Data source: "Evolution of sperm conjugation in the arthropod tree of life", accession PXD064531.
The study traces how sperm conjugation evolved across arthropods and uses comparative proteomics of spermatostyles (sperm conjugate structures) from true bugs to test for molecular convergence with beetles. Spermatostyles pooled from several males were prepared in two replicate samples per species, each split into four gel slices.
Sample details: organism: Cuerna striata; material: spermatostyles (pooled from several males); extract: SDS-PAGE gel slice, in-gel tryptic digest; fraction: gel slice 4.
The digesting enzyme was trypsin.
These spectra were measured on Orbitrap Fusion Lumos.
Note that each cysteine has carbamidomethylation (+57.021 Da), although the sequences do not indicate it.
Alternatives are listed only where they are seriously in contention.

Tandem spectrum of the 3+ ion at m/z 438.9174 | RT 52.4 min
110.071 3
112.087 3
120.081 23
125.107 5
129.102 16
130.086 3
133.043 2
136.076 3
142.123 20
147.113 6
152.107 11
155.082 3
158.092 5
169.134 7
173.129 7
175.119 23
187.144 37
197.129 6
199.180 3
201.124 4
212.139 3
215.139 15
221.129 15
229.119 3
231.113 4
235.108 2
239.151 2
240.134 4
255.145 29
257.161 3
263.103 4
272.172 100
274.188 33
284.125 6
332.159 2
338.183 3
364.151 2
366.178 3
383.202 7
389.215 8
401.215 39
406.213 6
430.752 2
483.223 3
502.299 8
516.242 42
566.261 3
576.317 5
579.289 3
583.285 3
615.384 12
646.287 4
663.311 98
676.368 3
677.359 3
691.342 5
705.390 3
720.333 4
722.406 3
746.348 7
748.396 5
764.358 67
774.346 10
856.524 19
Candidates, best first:
1) QKQDTVLIDVR (prob. 99%)
Modified residues: none; Calculated monoisotopic mass: 1313.7303 Da; Matched intensity: 16%; Order not shown by the fragments: Q1-K2, Q3-V6
Peak annotations:
| m/z | ion |
|---|---|
| 175.12 | y1 |
| 274.19 | y2 |
| 389.22 | y3 |
| 502.30 | y4 |
| 615.38 | y5 |
| 257.16 | b2 |
| 158.09 | y1-NH3 |
| 239.15 | b2-H2O |
| 240.13 | b2-NH3 |
| 120.08 | b2-H2O++ |
| 483.22 | b4-NH3 |
| 583.29 | b5-H2O |
| 112.09 | R-NH3 immonium |